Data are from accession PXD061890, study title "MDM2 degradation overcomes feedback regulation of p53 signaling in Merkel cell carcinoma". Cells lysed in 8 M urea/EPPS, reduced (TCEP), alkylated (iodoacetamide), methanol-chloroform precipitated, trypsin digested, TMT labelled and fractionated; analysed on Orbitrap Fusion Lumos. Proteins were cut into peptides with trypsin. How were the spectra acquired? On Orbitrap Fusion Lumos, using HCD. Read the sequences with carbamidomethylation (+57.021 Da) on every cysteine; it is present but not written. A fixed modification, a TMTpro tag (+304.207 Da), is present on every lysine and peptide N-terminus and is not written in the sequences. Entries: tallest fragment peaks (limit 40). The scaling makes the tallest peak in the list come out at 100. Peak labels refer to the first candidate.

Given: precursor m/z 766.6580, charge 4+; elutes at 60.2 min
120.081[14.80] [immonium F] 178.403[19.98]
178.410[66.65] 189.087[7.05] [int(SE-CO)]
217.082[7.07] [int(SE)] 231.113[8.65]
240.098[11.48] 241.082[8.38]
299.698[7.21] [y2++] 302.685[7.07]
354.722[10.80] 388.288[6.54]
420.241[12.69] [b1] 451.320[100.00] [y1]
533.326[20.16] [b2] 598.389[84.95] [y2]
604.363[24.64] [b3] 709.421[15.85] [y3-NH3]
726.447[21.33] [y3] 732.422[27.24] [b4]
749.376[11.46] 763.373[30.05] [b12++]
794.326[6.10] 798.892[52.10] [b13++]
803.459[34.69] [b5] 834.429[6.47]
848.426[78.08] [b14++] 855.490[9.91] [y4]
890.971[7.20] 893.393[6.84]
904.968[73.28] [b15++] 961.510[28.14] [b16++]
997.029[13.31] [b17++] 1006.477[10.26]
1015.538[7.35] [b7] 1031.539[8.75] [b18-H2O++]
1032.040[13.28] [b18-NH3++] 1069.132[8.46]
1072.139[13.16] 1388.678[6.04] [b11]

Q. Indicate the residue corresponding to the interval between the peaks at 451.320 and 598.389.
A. Measured gap 147.069 versus residue mass 147.068: a match to phenylalanine (F).

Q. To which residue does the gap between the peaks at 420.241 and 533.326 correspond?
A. A difference of 113.085 is observed; it matches leucine or isoleucine (L/I), residue mass 113.084.

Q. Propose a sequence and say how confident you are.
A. DLAQAPDMQGGHAVLIASEEQFK - 99%